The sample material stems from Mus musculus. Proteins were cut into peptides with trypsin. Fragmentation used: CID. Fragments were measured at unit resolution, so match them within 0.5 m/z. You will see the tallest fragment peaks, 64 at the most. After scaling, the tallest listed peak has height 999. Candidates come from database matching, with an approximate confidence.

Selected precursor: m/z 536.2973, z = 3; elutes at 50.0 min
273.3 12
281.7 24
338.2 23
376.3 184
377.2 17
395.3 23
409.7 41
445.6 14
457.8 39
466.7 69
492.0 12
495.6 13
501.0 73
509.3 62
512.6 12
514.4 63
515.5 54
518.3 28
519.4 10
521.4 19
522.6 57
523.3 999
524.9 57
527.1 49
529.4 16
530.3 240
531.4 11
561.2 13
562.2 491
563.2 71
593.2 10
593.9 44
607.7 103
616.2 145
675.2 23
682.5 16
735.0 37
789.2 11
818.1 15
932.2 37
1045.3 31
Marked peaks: 523.3 b8^2+; 562.2 y2; 530.3 p-H2O^3+; 376.3 y1; 616.2 b9^2+; 607.7 b9-NH3^2+ or b9-H2O^2+; 563.2 y2 isotope; 466.7 b7^2+; 409.7 b6^2+; 457.8 b7-H2O^2+; 932.2 b7; 1045.3 b8; 281.7 y2^2+; 675.2 y3; 338.2 y3^2+; 377.2 y1 isotope
Proposed sequence: [TMT6plex]-GC[Carbamidomethyl]VGNTNIWK[TMT6plex], firm
PTMs: a TMT 6/10/11-plex tag on the N-terminus, carbamidomethylation on C2 and a TMT 6/10/11-plex tag on K10; Monoisotopic mass: 1605.8703 Da; Matched intensity: 78%; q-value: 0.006; Organism: Mus musculus